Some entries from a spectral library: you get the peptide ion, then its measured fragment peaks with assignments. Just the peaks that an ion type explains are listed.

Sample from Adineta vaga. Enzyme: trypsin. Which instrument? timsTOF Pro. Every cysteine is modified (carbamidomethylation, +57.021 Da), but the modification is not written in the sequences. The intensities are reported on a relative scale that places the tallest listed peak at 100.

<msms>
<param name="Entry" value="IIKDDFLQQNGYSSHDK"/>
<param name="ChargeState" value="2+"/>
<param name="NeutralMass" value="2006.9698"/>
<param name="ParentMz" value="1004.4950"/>
<mz_array>253.095 262.145 399.199 486.230 555.252 573.266 585.325 704.403 714.389 732.383 793.349 818.348 845.477 882.409 891.407 907.397 931.441 947.945 948.446 995.486 995.987 1035.454 1163.504 1215.654</mz_array>
<intensity_array>11 13 22 16 11 76 83 12 12 14 23 11 26 16 63 29 44 11 15 23 100 20 35 13</intensity_array>
<assignment>"HD internal" "y2" "y3" "y4" "y5-H2O" "y5" "b5" "a6" "b6-H2O" "b6" "y7" "y14-H2O^2" "b7" "y15-H2O^2" "y15^2" "y8" "b16^2" "y16^2" "y16^2 isotope" "precursor-H2O^2" "precursor-NH3^2" "y9" "y10" "b10"</assignment>
</msms>
Est. probability: 99%

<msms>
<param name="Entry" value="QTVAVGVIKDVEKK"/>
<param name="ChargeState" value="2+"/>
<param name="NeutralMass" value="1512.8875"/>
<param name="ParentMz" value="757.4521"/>
<mz_array>230.114 272.159 275.206 311.170 357.214 382.211 383.193 400.215 404.254 472.243 481.276 482.265 503.321 539.280 556.308 557.847 593.370 618.350 642.900 643.402 684.400 693.425 746.439 748.447 748.944 859.529 878.552 958.592 993.560 998.600 1011.588 1015.617 1114.678 1185.721 1284.796</mz_array>
<intensity_array>5 5 5 16 5 15 14 5 5 4 7 8 6 4 6 7 5 9 7 9 6 17 12 60 100 22 5 11 3 6 5 52 16 17 11</intensity_array>
<assignment>"b2" "TVA internal" "y2" "b3-H2O" "IKD internal" "b4-H2O" "b4-NH3" "b4" "y3" "KDVE internal" "b5-H2O" "b5-NH3" "y4" "b6-NH3" "b6" "y10^2" "y11^2" "y5" "y12^2" "y12^2 isotope" "b13^2" "y13^2" "y6" "precursor-H2O^2" "precursor-NH3^2" "y7" "b9-H2O" "y8" "b10-H2O" "y9-NH3" "b10" "y9" "y10" "y11" "y12"</assignment>
</msms>
Est. probability: 99%